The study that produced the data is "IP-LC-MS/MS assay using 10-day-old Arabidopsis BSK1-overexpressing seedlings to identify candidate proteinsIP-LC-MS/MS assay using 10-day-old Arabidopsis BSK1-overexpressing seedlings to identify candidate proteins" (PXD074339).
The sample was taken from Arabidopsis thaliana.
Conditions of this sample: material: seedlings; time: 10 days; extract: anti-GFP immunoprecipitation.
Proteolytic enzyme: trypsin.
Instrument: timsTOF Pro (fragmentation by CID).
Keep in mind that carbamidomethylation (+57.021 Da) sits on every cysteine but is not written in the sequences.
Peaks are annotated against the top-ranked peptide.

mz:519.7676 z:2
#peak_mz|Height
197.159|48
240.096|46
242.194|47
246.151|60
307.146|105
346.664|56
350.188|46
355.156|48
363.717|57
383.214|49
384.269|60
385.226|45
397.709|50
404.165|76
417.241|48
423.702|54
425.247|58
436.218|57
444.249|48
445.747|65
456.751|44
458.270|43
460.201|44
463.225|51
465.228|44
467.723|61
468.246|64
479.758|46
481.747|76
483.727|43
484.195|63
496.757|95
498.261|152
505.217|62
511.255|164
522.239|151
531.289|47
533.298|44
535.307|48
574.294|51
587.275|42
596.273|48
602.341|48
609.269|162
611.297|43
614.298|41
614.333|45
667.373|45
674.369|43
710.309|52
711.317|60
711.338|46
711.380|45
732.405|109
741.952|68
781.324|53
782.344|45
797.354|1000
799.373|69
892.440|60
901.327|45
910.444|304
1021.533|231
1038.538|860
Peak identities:
- y2 +CK, 307.146
- y4 +TN, 522.239
- y5 +S, 609.269
- y6 +T, 710.309
- y7 +S, 797.354
- y8 +I, 910.444
- b7, 732.405
- b8 +C, 892.440
- y3-NH3, 404.165
- y4-NH3, 505.217
- y6-H2O++, 346.664
- prec-NH3++, 511.255
- prec, 1038.538
Assignment: KISTSTNCK
Estimated probability: 0.99
Competing matches: nothing close
Mods: only the fixed ones; Chemical formula: C41H75N13O16S; Error: +3.0 ppm; Measured neutral mass: 1037.521 Da; Cleavage: one end was not made by the enzyme; Stretches of unproven order: T6-N7